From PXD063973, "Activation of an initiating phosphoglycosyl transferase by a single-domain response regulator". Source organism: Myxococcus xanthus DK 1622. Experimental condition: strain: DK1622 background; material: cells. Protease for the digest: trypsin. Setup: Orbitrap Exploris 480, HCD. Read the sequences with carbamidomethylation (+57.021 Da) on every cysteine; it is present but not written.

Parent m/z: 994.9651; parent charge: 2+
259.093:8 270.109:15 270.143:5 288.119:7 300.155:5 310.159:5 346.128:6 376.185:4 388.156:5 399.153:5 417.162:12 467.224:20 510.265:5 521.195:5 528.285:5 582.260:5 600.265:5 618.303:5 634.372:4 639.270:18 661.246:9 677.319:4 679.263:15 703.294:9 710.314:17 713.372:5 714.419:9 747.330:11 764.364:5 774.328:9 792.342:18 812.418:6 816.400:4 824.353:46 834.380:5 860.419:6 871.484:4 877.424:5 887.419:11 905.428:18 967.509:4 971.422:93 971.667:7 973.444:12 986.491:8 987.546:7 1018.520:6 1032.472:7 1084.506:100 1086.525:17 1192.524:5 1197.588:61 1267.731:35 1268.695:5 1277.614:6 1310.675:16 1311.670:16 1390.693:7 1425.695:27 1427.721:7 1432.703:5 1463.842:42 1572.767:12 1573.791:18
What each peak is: 467.224 [y3], 582.260 [y4], 639.270 [y5], 710.314 [y6], 824.353 [y7], 971.422 [y8], 1084.506 [y9], 1197.588 [y10], 1310.675 [y11], 1425.695 [y12], 1572.767 [y13], 288.119 [b3], 417.162 [b4], 679.263 [b6], 792.342 [b7], 905.428 [b8], 1018.520 [b9], 270.109 [b3-H2O], 399.153 [b4-H2O], 661.246 [b6-H2O], 774.328 [b7-H2O], 887.419 [b8-H2O], 259.093 [internal EE], 346.128 [internal SEE], 376.185 [internal FDL], 1311.670 [y11 13C]
Possible peptides:
1. ASEEFDLLLFNAGDYER (confident, 99%)
Formula: C89H129N21O31
Monoisotopic mass: 1987.9163 Da
Precursor error: -0.3 ppm
Intensity explained: 65%
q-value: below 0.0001
Source protein: Alpha-1,4 glucan phosphorylase (glgP, Q1D055)